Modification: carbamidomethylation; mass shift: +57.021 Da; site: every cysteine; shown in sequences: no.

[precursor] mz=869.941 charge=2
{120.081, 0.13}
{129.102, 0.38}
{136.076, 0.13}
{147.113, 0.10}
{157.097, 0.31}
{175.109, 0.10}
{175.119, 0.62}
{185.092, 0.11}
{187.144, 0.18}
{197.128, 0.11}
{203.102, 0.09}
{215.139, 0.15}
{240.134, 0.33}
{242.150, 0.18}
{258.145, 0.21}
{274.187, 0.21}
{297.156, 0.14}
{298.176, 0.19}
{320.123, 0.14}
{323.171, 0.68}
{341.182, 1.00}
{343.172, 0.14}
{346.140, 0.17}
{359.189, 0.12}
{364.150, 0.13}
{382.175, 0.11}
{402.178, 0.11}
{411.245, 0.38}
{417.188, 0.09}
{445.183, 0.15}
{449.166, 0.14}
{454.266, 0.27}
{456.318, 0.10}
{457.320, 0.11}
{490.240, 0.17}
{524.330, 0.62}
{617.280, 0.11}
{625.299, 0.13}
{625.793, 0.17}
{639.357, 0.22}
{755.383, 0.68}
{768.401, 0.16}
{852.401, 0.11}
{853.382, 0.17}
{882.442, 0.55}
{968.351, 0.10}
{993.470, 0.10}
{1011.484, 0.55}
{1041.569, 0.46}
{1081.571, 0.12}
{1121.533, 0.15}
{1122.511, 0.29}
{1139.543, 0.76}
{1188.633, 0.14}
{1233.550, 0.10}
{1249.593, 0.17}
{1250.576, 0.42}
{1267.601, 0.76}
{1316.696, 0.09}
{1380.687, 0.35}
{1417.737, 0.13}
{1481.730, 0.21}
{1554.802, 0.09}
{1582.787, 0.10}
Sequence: (carb)-ITTLQQENEDLHVR (high)
Modified residues: carbamylation on the N-terminus
Elemental formula: C72H119N23O27
Monoisotopic mass: 1737.8646 Da
Share of listed intensity explained: 67%
Backbone bonds with an ion: 13 of 13
From protein: Coiled-coil domain-containing protein 69 (CCDC69, A6NI79)
Protein's organism: Homo sapiens
Observed mass: 1737.867 Da
Residues the ladder does not order: none
Annotation:
129.10 a1
157.10 b1
175.11 internal TT-CO
175.12 y1
185.09 internal TT-H2O
187.14 internal TL-CO
197.13 internal TL-H2O
203.10 internal TT
215.14 internal TL
240.13 b2-H2O
242.15 internal LQ
258.15 b2
274.19 y2
341.18 b3-H2O
359.19 b3
411.25 y3
454.27 b4-H2O
524.33 y4
625.30 y10-H2O 2+
625.79 y10-NH3 2+
639.36 y5
768.40 y6
882.44 y7
993.47 y8-H2O
1011.48 y8
1121.53 y9-H2O
1122.51 y9-NH3
1139.54 y9
1249.59 y10-H2O
1250.58 y10-NH3
1267.60 y10
1380.69 y11
1481.73 y12
1582.79 y13

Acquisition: The sample was taken from Homo sapiens. The sample: clinical group: histologically normal; time: adult; material: CD4+ T cells; extract: basic reversed-phase peptide fractionation; method: basic reversed-phase fractionation, LTQ Orbitrap Elite; fraction: 17. The protein sample was treated with trypsin for digestion. Fragmentation was carried out by HCD.